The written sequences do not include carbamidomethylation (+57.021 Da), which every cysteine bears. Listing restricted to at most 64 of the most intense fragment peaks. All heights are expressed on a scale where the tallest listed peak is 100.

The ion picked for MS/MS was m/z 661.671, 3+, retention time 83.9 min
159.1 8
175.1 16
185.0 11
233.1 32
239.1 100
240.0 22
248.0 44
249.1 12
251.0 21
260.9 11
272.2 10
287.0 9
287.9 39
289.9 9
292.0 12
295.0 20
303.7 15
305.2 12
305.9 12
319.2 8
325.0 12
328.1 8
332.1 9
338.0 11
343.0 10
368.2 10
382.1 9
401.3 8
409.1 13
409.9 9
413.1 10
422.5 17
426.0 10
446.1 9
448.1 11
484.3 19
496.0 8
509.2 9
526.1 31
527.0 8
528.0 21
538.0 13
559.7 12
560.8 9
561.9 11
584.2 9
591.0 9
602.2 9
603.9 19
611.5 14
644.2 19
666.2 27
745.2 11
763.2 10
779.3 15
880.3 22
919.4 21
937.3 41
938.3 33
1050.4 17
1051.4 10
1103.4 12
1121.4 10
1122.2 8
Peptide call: M[Oxidation]LASAGDTVAIGTIQESFR
Reliability: 99%
Competing matches: -
Modifications: oxidation on M1 | Elemental formula: C84H139N23O30S | Explained intensity: 34% | Neutral mass: 1981.991 Da
Peak annotations: 175.1 y1, 233.1 a2, 260.9 b2, 332.1 b3, 401.3 b4-H2O, 409.1 y3, 526.1 y9^2, 538.0 y4, 644.2 b7-H2O, 666.2 y5, 745.2 b8-H2O, 763.2 b8, 779.3 y6, 880.3 y7, 919.4 y8-H2O, 937.3 y8, 1050.4 y9, 1051.4 y9 M+1, 1103.4 b12, 1121.4 y10, 1122.2 y10 M+1

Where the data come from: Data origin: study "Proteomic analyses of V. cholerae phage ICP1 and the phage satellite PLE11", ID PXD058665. Species in the dataset: Vibrio cholerae O1 biovar El Tor str. N16961 and Vibrio phage ICP1_2006_E. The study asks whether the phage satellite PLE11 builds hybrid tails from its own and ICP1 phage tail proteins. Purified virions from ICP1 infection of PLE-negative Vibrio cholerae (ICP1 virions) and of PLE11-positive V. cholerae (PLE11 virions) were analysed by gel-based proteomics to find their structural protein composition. Conditions of this sample: strain: ICP1_2006_Dha_E deltaCRISPR deltacas2-3; material: purified ICP1 virions; genotype: PLE-negative host; treatment: infection with ICP1_2006_Dha_E deltaCRISPR deltacas2-3 at MOI 2.5. Protease used: trypsin. Precursors were fragmented using HCD; instrument: Orbitrap Fusion Lumos. Expect fragment mass errors of up to 0.5 m/z.